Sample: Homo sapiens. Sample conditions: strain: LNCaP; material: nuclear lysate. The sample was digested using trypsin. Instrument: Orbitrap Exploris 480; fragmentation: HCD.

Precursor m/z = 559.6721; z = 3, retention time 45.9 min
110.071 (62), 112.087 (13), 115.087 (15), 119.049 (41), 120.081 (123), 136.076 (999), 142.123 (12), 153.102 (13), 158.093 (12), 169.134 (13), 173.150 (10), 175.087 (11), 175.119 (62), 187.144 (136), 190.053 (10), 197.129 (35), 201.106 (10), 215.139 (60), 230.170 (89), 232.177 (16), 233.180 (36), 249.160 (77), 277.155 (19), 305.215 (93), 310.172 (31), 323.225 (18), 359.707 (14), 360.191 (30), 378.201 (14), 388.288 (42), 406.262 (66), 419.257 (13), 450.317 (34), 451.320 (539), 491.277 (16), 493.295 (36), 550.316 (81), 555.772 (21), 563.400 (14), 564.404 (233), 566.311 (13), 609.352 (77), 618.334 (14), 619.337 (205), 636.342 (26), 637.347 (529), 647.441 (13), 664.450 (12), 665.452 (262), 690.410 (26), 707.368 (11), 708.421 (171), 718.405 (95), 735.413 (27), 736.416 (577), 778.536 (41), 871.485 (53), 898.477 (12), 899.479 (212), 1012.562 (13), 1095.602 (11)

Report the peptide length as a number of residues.
The peptide is 10 residues long.

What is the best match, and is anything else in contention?
(tmtpro)-TSGSVYITLK(tmtpro)
Assignment confidence: near certain

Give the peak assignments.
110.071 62 n/a
112.087 13 n/a
115.087 15 n/a
119.049 41 n/a
120.081 123 n/a
136.076 999 immonium Y
142.123 12 n/a
153.102 13 n/a
158.093 12 n/a
169.134 13 n/a
173.150 10 n/a
175.087 11 n/a
175.119 62 n/a
187.144 136 int IT-28
190.053 10 n/a
197.129 35 int IT-18
201.106 10 n/a
215.139 60 int IT
230.170 89 n/a
232.177 16 n/a
233.180 36 n/a
249.160 77 int YI-28
277.155 19 int YI
305.215 93 cleaved tag
310.172 31 n/a
323.225 18 n/a
359.707 14 n/a
360.191 30 int YIT-18
378.201 14 int YIT
388.288 42 n/a
406.262 66 b1
419.257 13 n/a
450.317 34 n/a
451.320 539 y1
491.277 16 n/a
493.295 36 b2
550.316 81 b3
555.772 21 n/a
563.400 14 n/a
564.404 233 y2
566.311 13 n/a
609.352 77 a4
618.334 14 n/a
619.337 205 b4-18
636.342 26 n/a
637.347 529 b4
647.441 13 y3-18
664.450 12 n/a
665.452 262 y3
690.410 26 n/a
707.368 11 n/a
708.421 171 a5
718.405 95 b5-18
735.413 27 n/a
736.416 577 b5
778.536 41 y4
871.485 53 a6
898.477 12 n/a
899.479 212 b6
1012.562 13 b7
1095.602 11 b8-18